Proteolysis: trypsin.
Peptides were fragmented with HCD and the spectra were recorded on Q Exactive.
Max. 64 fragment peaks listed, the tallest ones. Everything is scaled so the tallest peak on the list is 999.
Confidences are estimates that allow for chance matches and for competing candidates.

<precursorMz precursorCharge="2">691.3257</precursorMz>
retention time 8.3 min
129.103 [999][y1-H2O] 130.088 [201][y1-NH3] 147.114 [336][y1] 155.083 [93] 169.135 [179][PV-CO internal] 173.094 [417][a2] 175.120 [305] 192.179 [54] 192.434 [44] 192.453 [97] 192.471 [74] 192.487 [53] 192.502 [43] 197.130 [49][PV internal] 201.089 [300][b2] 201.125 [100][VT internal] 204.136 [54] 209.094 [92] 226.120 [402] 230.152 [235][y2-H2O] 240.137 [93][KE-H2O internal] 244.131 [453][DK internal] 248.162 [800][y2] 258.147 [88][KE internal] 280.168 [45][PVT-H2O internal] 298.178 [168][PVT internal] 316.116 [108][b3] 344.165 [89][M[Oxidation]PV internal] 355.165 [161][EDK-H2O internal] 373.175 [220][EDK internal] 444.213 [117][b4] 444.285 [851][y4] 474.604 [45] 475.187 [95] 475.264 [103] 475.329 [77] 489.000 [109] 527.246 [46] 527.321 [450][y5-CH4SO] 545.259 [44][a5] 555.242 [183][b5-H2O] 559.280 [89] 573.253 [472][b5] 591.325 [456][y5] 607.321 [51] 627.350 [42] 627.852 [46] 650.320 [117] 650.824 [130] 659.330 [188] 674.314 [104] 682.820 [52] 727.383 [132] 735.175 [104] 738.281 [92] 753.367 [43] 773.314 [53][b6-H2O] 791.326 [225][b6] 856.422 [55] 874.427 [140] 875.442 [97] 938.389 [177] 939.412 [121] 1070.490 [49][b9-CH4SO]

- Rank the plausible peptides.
  1) AEDKEW[Dioxidation]M[Oxidation]PVTK | fairly confident, 90%

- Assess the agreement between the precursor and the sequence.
  +9.9 ppm, based on a calculated m/z of 691.3188.

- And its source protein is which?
  Small ribosomal subunit protein uS5 (RPS2, P15880), residues 55 to 65.

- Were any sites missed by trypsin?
  Missed after K4; count 1.